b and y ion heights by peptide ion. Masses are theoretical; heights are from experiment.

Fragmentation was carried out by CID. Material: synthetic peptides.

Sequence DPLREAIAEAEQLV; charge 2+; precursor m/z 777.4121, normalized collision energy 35
- [359.229,3] [y3]
- [482.272,4] [b4]
- [488.271,3] [y4]
- [498.261,2] [b9 2+]
- [533.780,3] [b10 2+]
- [559.309,8] [y5]
- [598.301,8] [b11 2+]
- [611.315,5] [b5]
- [614.830,2] [y11 2+]
- [662.331,59] [b12 2+]
- [671.372,3] [y12 2+]
- [682.352,12] [b6]
- [688.351,8] [y6]
- [718.873,100] [b13 2+]
- [719.899,29] [y13 2+]
- [759.388,25] [y7]
- [795.436,35] [b7]
- [866.473,19] [b8]
- [872.472,5] [y8]
- [995.516,39] [b9]
- [1066.553,16] [b10]
- [1072.552,2] [y10]
- [1195.595,12] [b11]
- [1323.654,12] [b12]

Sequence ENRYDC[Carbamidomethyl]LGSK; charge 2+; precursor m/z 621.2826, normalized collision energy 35
- [234.145,6] [y2]
- [291.166,14] [y3]
- [400.194,5] [b3]
- [404.250,6] [y4]
- [499.740,2] [y8 2+]
- [548.230,7] [b9 2+]
- [556.761,100] [y9 2+]
- [563.257,3] [b4]
- [564.281,43] [y5]
- [678.284,45] [b5]
- [679.308,18] [y6]
- [838.315,8] [b6]
- [842.371,9] [y7]
- [951.399,18] [b7]
- [1008.420,16] [b8]
- [1095.452,16] [b9]

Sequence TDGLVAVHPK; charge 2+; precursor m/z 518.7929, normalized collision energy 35
- [217.082,13] [b2]
- [244.166,23] [y2]
- [274.103,28] [b3]
- [276.169,2] [y5 2+]
- [325.703,5] [y6 2+]
- [381.224,21] [y3]
- [382.245,6] [y7 2+]
- [387.187,31] [b4]
- [397.214,6] [b8 2+]
- [410.756,68] [y8 2+]
- [445.740,8] [b9 2+]
- [468.269,24] [y9 2+]
- [480.293,37] [y4]
- [486.256,26] [b5]
- [551.330,92] [y5]
- [557.293,7] [b6]
- [650.398,100] [y6]
- [656.361,26] [b7]
- [763.482,7] [y7]
- [793.420,25] [b8]
- [820.504,30] [y8]
- [890.473,3] [b9]
- [935.531,2] [y9]

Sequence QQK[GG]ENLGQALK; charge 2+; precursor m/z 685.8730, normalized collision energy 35
- [257.124,6] [b2]
- [258.661,2] [y5 2+]
- [260.197,17] [y2]
- [331.234,37] [y3]
- [371.678,3] [b5 2+]
- [372.224,9] [y7 2+]
- [436.745,1] [y8 2+]
- [456.730,2] [b7 2+]
- [459.293,14] [y4]
- [499.262,10] [b3]
- [516.314,100] [y5]
- [520.760,1] [b8 2+]
- [556.278,3] [b9 2+]
- [557.814,58] [y9 2+]
- [612.820,17] [b10 2+]
- [621.844,11] [y10 2+]
- [628.305,5] [b4]
- [629.398,91] [y6]
- [742.348,2] [b5]
- [743.441,62] [y7]
- [855.432,9] [b6]
- [872.484,63] [y8]
- [912.453,2] [b7]
- [1040.512,4] [b8]
- [1111.549,3] [b9]
- [1114.621,20] [y9]
- [1224.633,7] [b10]

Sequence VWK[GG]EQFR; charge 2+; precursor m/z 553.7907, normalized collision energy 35
- [175.119,6] [y1]
- [286.155,23] [b2]
- [322.187,17] [y2]
- [393.201,2] [b5 2+]
- [411.217,29] [y5 2+]
- [450.246,15] [y3]
- [466.735,3] [b6 2+]
- [504.257,81] [y6 2+]
- [528.293,50] [b3]
- [579.289,58] [y4]
- [657.336,5] [b4]
- [785.394,8] [b5]
- [821.426,100] [y5]
- [932.462,8] [b6]
- [1007.506,1] [y6]

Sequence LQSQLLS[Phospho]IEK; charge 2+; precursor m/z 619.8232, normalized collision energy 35
- [242.150,18] [b2]
- [276.155,3] [y2]
- [329.182,3] [b3]
- [389.239,3] [y3]
- [391.707,1] [y6 2+]
- [457.241,3] [b4]
- [499.252,2] [y8 2+]
- [556.238,22] [y4]
- [563.281,15] [y9 2+]
- [570.325,100] [b5]
- [669.322,6] [y5]
- [683.409,8] [b6]
- [782.406,5] [y6]
- [850.407,1] [b7]
- [910.465,2] [y7]
- [997.497,36] [y8]
- [1092.534,3] [b9]

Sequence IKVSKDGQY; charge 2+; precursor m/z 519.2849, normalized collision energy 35
- [182.081,2] [y1]
- [242.186,24] [b2]
- [341.255,11] [b3]
- [367.161,1] [y3]
- [428.287,11] [b4]
- [462.743,28] [y8 2+]
- [482.188,2] [y4]
- [556.382,2] [b5]
- [610.283,4] [y5]
- [671.409,3] [b6]
- [697.315,29] [y6]
- [796.384,100] [y7]
- [856.489,3] [b8]

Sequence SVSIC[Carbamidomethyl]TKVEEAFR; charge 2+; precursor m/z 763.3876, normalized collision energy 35
- [274.140,5] [b3]
- [322.187,5] [y2]
- [375.693,2] [y6 2+]
- [387.224,2] [b4]
- [388.702,2] [b7 2+]
- [393.224,18] [y3]
- [522.267,23] [y4]
- [547.254,1] [b5]
- [567.279,3] [b10 2+]
- [570.279,25] [y9 2+]
- [602.798,2] [b11 2+]
- [626.821,26] [y10 2+]
- [648.302,2] [b6]
- [651.310,35] [y5]
- [670.337,100] [y11 2+]
- [676.332,1] [b12 2+]
- [719.872,4] [y12 2+]
- [750.378,52] [y6]
- [776.397,2] [b7]
- [875.466,13] [b8]
- [878.473,26] [y7]
- [979.521,38] [y8]
- [1004.508,9] [b9]
- [1133.551,8] [b10]
- [1139.551,54] [y9]
- [1204.588,2] [b11]
- [1252.635,6] [y10]
- [1339.667,12] [y11]
- [1351.656,3] [b12]

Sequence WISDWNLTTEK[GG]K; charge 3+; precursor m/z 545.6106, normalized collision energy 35
- [259.650,1] [y3 2+]
- [300.171,14] [b2]
- [310.174,4] [y4 2+]
- [360.698,7] [y5 2+]
- [387.203,2] [b3]
- [389.251,7] [y2]
- [417.240,7] [y6 2+]
- [474.261,5] [y7 2+]
- [502.230,12] [b4]
- [518.293,20] [y3]
- [567.301,9] [y8 2+]
- [619.341,28] [y4]
- [624.815,3] [y9 2+]
- [668.331,100] [y10 2+]
- [688.309,6] [b5]
- [720.389,25] [y5]
- [724.873,14] [y11 2+]
- [744.859,6] [b11 2+]
- [802.352,13] [b6]
- [833.473,3] [y6]
- [915.436,5] [b7]

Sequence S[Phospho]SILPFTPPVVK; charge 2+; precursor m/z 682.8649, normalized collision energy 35
- [368.122,60] [b3]
- [442.302,3] [y4]
- [481.206,14] [b4]
- [499.308,14] [y9 2+]
- [539.355,14] [y5]
- [640.403,8] [y6]
- [725.327,2] [b6]
- [787.471,2] [y7]
- [826.375,3] [b7]
- [884.524,100] [y8]
- [997.608,17] [y9]
- [1119.549,1] [b10]
- [1218.617,1] [b11]

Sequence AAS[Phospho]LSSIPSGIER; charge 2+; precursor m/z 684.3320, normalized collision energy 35
- [304.162,2] [y2]
- [474.267,1] [y4]
- [510.196,2] [b5]
- [561.299,3] [y5]
- [597.228,1] [b6]
- [613.295,10] [y11 2+]
- [648.813,1] [y12 2+]
- [658.352,100] [y6]
- [710.312,3] [b7]
- [771.436,7] [y7]
- [858.468,9] [y8]
- [945.500,11] [y9]
- [1058.584,1] [y10]

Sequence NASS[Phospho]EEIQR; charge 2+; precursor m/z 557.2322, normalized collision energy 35
- [175.119,16] [y1]
- [186.087,40] [b2]
- [273.119,7] [b3]
- [303.178,49] [y2]
- [416.262,67] [y3]
- [421.176,2] [y6 2+]
- [440.118,4] [b4]
- [464.692,17] [y7 2+]
- [500.211,40] [y8 2+]
- [545.304,50] [y4]
- [569.160,4] [b5]
- [674.347,17] [y5]
- [698.203,13] [b6]
- [811.287,9] [b7]
- [841.345,36] [y6]
- [928.377,100] [y7]
- [939.346,10] [b8]
- [999.414,1] [y8]